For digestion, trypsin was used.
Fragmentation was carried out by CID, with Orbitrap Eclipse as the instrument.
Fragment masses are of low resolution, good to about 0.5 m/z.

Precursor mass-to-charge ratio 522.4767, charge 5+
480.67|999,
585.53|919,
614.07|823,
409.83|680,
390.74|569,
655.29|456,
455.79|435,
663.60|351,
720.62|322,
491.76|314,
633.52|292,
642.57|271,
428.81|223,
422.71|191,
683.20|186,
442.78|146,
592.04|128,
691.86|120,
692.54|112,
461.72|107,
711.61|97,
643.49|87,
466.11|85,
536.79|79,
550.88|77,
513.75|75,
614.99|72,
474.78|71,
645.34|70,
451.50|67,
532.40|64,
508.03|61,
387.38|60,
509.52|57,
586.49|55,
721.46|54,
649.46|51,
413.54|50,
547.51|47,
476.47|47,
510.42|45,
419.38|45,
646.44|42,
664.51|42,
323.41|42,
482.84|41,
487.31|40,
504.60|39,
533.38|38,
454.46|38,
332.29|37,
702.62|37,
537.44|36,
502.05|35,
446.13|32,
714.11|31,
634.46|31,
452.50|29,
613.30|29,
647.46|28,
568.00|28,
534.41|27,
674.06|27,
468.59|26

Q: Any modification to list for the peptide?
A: Yes, it bears a TMTpro tag on K23.

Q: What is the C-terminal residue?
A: Residue: lysine (K).

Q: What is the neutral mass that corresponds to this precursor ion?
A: Result 2607.347 Da; calc: (m/z − 1.00728) × 5.

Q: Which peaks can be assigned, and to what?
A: y9²⁺ (585.53), y10²⁺ (614.07), y11²⁺ (663.60), b11²⁺ (592.04), b12²⁺ (642.57), b13²⁺ (691.86), b14²⁺ (720.62), b12-H2O²⁺ (633.52), b14-H2O²⁺ (711.61)

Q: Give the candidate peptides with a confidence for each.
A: GQHVPGSPFQFTVGPLGEGGAHK(tmtpro)
Confidence: confident, 99%

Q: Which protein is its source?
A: Filamin-A (FLNA, P21333), residues 2218 to 2240; number of other genes with the same peptide: 1.

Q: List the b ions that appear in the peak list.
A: b11, b12, b13 and b14.

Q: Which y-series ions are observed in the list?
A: y9, y10 and y11.